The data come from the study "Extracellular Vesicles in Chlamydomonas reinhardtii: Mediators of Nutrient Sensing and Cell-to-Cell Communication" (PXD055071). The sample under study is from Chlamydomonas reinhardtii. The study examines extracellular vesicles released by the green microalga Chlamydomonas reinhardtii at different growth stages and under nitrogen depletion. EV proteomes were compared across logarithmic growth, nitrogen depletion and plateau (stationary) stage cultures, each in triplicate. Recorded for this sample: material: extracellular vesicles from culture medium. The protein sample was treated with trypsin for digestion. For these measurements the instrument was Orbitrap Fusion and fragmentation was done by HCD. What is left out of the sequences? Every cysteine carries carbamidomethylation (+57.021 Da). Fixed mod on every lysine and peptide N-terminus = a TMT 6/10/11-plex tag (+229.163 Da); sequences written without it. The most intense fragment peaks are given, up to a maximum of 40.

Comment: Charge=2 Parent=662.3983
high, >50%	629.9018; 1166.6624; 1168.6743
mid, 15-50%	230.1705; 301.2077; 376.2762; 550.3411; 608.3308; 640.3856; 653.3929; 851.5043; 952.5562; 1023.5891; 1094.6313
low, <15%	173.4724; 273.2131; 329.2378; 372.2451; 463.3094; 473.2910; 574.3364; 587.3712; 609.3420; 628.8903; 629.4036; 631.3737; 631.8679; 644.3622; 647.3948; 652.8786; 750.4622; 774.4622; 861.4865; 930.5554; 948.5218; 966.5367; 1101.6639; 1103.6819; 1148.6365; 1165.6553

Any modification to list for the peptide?
Negative.

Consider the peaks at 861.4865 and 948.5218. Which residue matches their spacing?
The separation is 87.0353, consistent with serine (S) at residue mass 87.0320.

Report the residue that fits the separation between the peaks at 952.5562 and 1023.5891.
The gap amounts to 71.0329; the matching residue is alanine (A) at residue mass 71.0371.

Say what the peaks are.
376.2762  y1 +K
463.3094  y2 +S
550.3411  y3 +S
750.4622  y5 +SL
851.5043  y6 +T
952.5562  y7 +T
1023.5891  y8 +A
301.2077  b1 +A
372.2451  b2 +A
473.2910  b3 +T
574.3364  b4 +T
774.4622  b6 +SL
861.4865  b7 +S
948.5218  b8 +S
273.2131  a1
653.3929  precursor-H2O²⁺
230.1705  cleaved tag

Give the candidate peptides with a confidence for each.
1) AATTSLSSK | 0.99